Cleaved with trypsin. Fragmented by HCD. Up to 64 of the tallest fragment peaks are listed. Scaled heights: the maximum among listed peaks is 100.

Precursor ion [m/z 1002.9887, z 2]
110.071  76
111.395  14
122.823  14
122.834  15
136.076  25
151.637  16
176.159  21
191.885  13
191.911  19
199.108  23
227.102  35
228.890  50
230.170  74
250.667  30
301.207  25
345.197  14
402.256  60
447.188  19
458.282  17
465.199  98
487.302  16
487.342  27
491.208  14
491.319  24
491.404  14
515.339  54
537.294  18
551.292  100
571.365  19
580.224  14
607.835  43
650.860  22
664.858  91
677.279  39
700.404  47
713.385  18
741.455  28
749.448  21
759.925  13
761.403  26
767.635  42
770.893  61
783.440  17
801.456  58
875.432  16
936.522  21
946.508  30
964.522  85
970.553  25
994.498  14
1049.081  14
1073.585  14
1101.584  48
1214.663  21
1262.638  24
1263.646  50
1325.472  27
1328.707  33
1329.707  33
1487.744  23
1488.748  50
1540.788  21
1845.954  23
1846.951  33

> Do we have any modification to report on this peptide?
Yes (a TMT 6/10/11-plex tag on the N-terminus).

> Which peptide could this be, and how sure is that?
(tmt)-DLIETYHLNPDPEGY
Certainty: confident
Also possible: none found

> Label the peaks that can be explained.
m/z 110.071: H immonium
m/z 136.076: Y immonium
m/z 199.108: internal PE-CO
m/z 227.102: internal PE
m/z 230.170: tag ion
m/z 345.197: b1
m/z 447.188: y4-H2O
m/z 458.282: b2
m/z 465.199: y4
m/z 551.292: b7^2
m/z 571.365: b3
m/z 580.224: y5
m/z 607.835: b8^2
m/z 664.858: b9^2
m/z 677.279: y6
m/z 700.404: b4
m/z 713.385: b10^2
m/z 770.893: b11^2
m/z 783.440: b5-H2O
m/z 801.456: b5
m/z 875.432: b13-NH3^2
m/z 936.522: a6
m/z 946.508: b6-H2O
m/z 964.522: b6
m/z 1073.585: a7
m/z 1101.584: b7
m/z 1214.663: b8
m/z 1328.707: b9
m/z 1329.707: b9 iso1
m/z 1540.788: b11